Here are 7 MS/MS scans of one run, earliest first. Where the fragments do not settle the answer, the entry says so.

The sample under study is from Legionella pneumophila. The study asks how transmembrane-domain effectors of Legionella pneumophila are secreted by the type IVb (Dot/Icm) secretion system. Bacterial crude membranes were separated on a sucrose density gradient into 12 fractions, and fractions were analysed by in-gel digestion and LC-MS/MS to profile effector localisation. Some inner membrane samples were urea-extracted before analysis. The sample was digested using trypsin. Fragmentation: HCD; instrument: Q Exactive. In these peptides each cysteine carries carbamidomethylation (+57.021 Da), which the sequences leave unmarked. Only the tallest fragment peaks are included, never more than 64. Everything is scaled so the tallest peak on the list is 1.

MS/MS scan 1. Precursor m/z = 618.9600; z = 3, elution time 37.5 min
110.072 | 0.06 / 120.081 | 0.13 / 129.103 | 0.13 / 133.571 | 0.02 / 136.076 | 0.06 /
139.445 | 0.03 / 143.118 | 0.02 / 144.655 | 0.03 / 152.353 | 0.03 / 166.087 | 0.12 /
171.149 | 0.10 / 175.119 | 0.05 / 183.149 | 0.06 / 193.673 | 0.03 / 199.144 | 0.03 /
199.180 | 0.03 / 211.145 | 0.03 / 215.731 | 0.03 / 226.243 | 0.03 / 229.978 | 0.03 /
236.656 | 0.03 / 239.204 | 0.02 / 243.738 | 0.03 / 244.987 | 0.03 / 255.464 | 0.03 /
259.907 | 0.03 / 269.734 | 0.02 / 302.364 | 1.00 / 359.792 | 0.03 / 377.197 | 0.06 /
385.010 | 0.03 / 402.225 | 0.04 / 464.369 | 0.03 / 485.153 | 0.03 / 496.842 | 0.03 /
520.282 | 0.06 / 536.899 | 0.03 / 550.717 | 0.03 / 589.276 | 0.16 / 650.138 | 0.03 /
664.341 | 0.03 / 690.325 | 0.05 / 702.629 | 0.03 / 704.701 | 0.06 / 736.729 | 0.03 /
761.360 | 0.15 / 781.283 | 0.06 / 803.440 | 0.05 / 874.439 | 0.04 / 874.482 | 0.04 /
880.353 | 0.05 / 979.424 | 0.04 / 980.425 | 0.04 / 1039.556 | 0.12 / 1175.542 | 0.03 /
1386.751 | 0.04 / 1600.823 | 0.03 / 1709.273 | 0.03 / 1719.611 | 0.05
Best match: AGEM(ox)NFDVVIATPDAMR isolated at M+2
P(correct): 99%
From protein: Large ribosomal subunit protein uL1 (rplA, Q5ZYQ3)
Location: 106-122
Species: Legionella pneumophila
Interpreted peaks: 175.119 = y1 | 377.197 = y3 | 589.276 = y5 | 690.325 = y6 | 761.360 = y7 | 874.439 = y8 | 781.283 = b7 | 880.353 = b8 | 979.424 = b9 | 120.081 = Imm-F | 980.425 = b9 13C

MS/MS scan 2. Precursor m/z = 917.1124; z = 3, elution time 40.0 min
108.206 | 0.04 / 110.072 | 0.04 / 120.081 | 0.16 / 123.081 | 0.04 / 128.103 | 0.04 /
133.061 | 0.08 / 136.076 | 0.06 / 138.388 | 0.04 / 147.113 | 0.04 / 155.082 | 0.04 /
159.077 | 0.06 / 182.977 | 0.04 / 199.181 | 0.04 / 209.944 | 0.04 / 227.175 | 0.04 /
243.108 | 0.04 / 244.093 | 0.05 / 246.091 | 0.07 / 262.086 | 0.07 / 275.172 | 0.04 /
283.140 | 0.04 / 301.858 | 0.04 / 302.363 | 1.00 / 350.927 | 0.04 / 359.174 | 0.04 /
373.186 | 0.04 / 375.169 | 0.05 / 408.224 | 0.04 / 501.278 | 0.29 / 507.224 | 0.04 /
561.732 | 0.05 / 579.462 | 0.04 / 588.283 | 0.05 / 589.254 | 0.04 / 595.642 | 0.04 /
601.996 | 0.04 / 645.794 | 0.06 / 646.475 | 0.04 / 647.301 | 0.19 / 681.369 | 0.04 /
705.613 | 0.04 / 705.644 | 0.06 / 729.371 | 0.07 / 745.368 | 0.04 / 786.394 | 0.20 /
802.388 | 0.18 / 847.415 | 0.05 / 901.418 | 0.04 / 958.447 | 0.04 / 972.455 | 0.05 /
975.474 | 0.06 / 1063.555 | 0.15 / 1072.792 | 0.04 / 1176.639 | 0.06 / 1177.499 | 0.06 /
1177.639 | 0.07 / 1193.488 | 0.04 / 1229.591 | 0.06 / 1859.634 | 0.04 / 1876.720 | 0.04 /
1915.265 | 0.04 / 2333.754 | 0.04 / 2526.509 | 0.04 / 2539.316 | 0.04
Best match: LLN(deam)QLQEAGLSFTDDQQTVNEEQK
P(correct): 45%
Other candidates: LLNQLQ(deam)EAGLSFTDDQQTVNEEQK 15%; LLNQ(deam)LQEAGLSFTDDQQTVNEEQK 15%; LLNQLQEAGLSFTDDQ(deam)QTVNEEQK 10%
From protein: Translation initiation factor IF-2 (infB, Q5ZRV4)
Location: 20-43
Species: Legionella pneumophila
Interpreted peaks for the first candidate: 147.113 = y1 | 275.172 = y2 | 647.301 = y5 | 847.415 = y7 | 975.474 = y8 | 227.175 = b2 | 958.447 = y8-NH3 | 199.181 = a2 | 120.081 = Imm-F

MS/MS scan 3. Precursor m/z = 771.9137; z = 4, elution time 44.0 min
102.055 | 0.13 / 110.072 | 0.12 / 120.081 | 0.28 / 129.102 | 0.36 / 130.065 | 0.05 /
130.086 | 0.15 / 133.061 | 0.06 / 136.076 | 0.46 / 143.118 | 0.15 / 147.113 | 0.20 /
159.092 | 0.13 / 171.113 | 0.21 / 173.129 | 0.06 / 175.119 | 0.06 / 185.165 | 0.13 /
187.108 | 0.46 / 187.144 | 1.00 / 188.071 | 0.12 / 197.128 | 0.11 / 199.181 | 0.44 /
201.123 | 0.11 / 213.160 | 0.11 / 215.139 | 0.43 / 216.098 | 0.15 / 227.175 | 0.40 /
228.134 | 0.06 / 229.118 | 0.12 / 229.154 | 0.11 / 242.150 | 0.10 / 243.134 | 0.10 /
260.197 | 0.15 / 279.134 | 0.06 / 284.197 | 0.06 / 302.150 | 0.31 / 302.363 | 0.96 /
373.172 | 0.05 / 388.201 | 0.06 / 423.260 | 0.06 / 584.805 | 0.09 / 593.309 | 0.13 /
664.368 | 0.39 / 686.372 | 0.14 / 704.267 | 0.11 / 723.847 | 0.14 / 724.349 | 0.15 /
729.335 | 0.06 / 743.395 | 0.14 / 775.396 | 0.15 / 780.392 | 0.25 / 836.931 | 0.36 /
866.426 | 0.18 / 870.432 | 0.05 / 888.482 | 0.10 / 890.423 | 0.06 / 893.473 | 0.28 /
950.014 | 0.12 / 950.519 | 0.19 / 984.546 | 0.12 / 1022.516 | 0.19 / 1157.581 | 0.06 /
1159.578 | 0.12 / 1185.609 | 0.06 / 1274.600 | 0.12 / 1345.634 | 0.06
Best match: TIDKEVGLNNTLIILTADHGVSDGPSYLK isolated at M+1
P(correct): 99%
Interpreted peaks: 147.113 = y1 | 260.197 = y2 | 423.260 = y3 | 664.368 = y6 | 866.426 = y8 | 1022.516 = y10 | 1159.578 = y11 | 1274.600 = y12 | 1345.634 = y13 | 723.847 = y14 2+ | 780.392 = y15 2+ | 836.931 = y16 2+ | 893.473 = y17 2+ | 950.014 = y18 2+ | 215.139 = b2 | 686.372 = b6 | 743.395 = b7 | 1185.609 = b11 | 593.309 = b11 2+ | 129.102 = y1-H2O | 130.086 = y1-NH3 | 197.128 = b2-H2O | 187.144 = a2 | 143.118 = internal GL-CO | 171.113 = internal GL | 187.108 = internal VS | 199.181 = internal LI-CO | 201.123 = internal ID-CO | 216.098 = internal NT | 227.175 = internal LI | 228.134 = internal LN | 229.118 = internal ID | 373.172 = internal DKE | 102.055 = Imm-E | 110.072 = Imm-H | 136.076 = Imm-Y | 724.349 = y14 2+ 13C | 950.519 = y18 2+ 13C

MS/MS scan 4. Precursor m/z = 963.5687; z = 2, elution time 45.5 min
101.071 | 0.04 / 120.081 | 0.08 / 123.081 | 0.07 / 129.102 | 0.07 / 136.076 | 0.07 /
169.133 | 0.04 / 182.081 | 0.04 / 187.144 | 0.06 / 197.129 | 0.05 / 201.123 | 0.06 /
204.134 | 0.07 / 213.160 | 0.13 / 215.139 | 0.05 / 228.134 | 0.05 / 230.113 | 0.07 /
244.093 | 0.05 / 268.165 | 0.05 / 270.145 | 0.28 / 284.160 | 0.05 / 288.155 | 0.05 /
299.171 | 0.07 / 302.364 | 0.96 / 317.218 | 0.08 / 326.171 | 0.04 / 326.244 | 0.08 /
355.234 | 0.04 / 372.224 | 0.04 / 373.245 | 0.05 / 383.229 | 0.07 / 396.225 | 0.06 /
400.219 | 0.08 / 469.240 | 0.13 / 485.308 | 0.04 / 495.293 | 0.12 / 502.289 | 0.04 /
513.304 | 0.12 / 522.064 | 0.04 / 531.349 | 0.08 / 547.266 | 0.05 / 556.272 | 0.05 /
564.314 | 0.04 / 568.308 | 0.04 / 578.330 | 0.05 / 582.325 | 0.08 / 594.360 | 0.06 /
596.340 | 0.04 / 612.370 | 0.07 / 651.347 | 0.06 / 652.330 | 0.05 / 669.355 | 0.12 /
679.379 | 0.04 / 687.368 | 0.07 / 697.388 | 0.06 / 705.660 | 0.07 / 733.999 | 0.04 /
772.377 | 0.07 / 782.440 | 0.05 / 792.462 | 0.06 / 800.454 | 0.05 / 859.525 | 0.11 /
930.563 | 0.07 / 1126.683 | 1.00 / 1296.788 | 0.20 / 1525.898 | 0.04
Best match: ISSITQGLPVAGATVTILGK
P(correct): 99%
Error: +1.6 ppm
Interpreted peaks: 204.134 = y2 | 317.218 = y3 | 531.349 = y5 | 859.525 = y9 | 930.563 = y10 | 1126.683 = y12 | 1296.788 = y14 | 1525.898 = y16 | 201.123 = b2 | 288.155 = b3 | 502.289 = b5 | 687.368 = b7 | 800.454 = b8 | 129.102 = y1-H2O | 270.145 = b3-H2O | 383.229 = b4-H2O | 669.355 = b7-H2O | 782.440 = b8-H2O | 228.134 = internal VAG | 230.113 = internal GAT | 268.165 = internal GLP | 299.171 = internal QGL | 396.225 = internal QGLP | 400.219 = internal ITQG | 101.071 = Imm-Q

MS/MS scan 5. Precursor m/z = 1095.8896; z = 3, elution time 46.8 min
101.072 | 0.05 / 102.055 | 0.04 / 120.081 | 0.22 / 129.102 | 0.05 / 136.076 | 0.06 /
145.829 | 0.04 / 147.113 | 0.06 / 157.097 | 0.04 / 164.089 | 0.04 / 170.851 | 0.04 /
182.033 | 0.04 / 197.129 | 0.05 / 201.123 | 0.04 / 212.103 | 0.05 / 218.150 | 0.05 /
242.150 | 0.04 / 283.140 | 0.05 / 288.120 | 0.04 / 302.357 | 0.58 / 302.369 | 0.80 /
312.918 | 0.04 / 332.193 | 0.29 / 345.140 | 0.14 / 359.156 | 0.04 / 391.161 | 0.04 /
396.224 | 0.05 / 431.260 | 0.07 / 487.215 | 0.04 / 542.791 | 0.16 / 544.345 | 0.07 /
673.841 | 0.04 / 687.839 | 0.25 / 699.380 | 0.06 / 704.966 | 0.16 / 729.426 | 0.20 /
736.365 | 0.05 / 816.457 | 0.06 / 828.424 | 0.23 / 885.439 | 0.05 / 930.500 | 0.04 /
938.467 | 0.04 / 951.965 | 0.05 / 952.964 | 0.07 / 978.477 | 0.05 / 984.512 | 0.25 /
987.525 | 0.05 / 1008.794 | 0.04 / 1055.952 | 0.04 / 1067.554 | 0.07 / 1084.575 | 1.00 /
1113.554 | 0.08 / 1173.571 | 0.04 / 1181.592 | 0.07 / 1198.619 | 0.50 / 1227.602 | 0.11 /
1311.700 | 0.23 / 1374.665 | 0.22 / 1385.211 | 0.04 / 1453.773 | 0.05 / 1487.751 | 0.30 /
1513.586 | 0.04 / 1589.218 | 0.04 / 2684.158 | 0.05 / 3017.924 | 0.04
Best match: RSDLNIEGVENFIQTDAAINPGNSGGALVNAK isolated at M+1
P(correct): 99%
Interpreted peaks: 147.113 = y1 | 218.150 = y2 | 332.193 = y3 | 431.260 = y4 | 544.345 = y5 | 729.426 = y8 | 816.457 = y9 | 930.500 = y10 | 987.525 = y11 | 1084.575 = y12 | 542.791 = y12 2+ | 1198.619 = y13 | 1311.700 = y14 | 1453.773 = y16 | 699.380 = b6 | 828.424 = b7 | 885.439 = b8 | 984.512 = b9 | 1113.554 = b10 | 1227.602 = b11 | 1374.665 = b12 | 687.839 = b12 2+ | 1487.751 = b13 | 951.965 = b17 2+ | 129.102 = y1-H2O | 201.123 = y2-NH3 | 1067.554 = y12-NH3 | 1181.592 = y13-NH3 | 978.477 = b18-H2O 2+ | 157.097 = internal GV | 212.103 = internal NP | 242.150 = internal IQ | 288.120 = internal TDA | 345.140 = internal QTD | 359.156 = internal TDAA | 391.161 = internal ENF | 396.224 = internal AINP | 101.072 = Imm-Q | 102.055 = Imm-E | 120.081 = Imm-F

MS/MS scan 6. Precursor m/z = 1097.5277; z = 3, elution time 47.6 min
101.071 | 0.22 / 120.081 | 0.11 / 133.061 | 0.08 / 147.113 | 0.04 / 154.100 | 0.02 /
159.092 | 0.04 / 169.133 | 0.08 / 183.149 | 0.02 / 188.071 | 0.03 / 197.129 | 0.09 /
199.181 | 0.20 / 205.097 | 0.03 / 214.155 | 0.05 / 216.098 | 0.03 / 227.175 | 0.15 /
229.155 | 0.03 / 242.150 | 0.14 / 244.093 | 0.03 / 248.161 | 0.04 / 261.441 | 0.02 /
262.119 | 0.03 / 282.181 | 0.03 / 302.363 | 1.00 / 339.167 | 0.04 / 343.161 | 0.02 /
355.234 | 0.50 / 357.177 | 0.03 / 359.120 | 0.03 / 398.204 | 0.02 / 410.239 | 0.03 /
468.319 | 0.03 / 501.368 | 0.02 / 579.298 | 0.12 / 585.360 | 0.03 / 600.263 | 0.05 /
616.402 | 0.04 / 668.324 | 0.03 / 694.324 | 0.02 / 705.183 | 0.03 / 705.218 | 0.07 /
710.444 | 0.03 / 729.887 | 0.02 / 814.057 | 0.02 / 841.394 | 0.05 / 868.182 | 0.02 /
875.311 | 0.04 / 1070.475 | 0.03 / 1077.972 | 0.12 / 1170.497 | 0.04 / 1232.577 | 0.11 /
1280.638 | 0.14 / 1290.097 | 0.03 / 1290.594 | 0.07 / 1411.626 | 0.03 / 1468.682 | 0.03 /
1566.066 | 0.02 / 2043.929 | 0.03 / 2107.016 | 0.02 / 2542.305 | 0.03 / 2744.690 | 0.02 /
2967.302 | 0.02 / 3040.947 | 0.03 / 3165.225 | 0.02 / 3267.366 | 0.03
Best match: ILQINEDPLVSCDFNHNPASAIFDTTETK isolated at M+1
P(correct): 80%
Other candidates: ILQIN(deam)EDPLVSCDFNHNPASAIFDTTETK 5%
Deamidation and a 13C precursor both add about 1 Da.
Interpreted peaks for the first candidate: 147.113 = y1 | 248.161 = y2 | 579.298 = y5 | 694.324 = y6 | 841.394 = y7 | 1280.638 = y12 | 1077.972 = y19 2+ | 1232.577 = y22 2+ | 1290.097 = y23 2+ | 1411.626 = y25 2+ | 227.175 = b2 | 355.234 = b3 | 468.319 = b4 | 199.181 = a2 | 339.167 = internal INE-H2O | 357.177 = internal INE | 359.120 = internal NED | 101.071 = Imm-Q | 120.081 = Imm-F | 1290.594 = y23 2+ 13C

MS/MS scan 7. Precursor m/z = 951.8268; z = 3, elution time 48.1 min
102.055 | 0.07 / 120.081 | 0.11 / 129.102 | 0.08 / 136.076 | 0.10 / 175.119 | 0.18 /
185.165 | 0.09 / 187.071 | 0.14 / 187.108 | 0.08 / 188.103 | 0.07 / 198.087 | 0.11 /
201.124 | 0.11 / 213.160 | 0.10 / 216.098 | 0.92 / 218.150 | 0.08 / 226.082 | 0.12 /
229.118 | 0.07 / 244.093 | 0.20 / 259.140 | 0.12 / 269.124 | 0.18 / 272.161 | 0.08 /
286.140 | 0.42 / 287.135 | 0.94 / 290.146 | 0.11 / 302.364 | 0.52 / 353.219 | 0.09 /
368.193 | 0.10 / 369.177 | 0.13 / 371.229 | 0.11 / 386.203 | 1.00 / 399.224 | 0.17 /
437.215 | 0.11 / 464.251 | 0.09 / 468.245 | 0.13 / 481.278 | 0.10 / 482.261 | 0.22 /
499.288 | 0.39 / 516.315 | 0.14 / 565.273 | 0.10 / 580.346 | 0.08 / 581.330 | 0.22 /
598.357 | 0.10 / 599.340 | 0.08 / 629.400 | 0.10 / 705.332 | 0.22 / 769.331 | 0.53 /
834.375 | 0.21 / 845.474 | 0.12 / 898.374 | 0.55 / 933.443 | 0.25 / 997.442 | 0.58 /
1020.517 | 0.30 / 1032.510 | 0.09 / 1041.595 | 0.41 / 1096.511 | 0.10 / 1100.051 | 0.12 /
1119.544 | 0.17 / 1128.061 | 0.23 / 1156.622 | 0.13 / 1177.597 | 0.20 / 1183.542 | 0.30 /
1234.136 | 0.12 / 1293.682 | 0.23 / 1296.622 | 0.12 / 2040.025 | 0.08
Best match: NTAVIVGSAPSFMNGIHDPVSELGQLAK isolated at M+1
P(correct): 90%
From protein: Probable sphingosine-1-phosphate lyase (lpg2176, Q5ZTI6)
Location: 290-317
Species: Legionella pneumophila
Interpreted peaks: 218.150 = y2 | 516.315 = y5 | 629.400 = y6 | 845.474 = y8 | 1041.595 = y10 | 1156.622 = y11 | 1293.682 = y12 | 2040.025 = y19 | 1020.517 = y19 2+ | 1128.061 = y22 2+ | 1177.597 = y23 2+ | 1234.136 = y24 2+ | 216.098 = b2 | 287.135 = b3 | 386.203 = b4 | 499.288 = b5 | 598.357 = b6 | 129.102 = y1-H2O | 201.124 = y2-NH3 | 1119.544 = y22-NH3 2+ | 198.087 = b2-H2O | 269.124 = b3-H2O | 368.193 = b4-H2O | 369.177 = b4-NH3 | 481.278 = b5-H2O | 482.261 = b5-NH3 | 580.346 = b6-H2O | 581.330 = b6-NH3 | 188.103 = a2 | 259.140 = a3 | 185.165 = internal VI-CO | 187.108 = internal VS | 213.160 = internal VI | 272.161 = internal TAV | 102.055 = Imm-E | 120.081 = Imm-F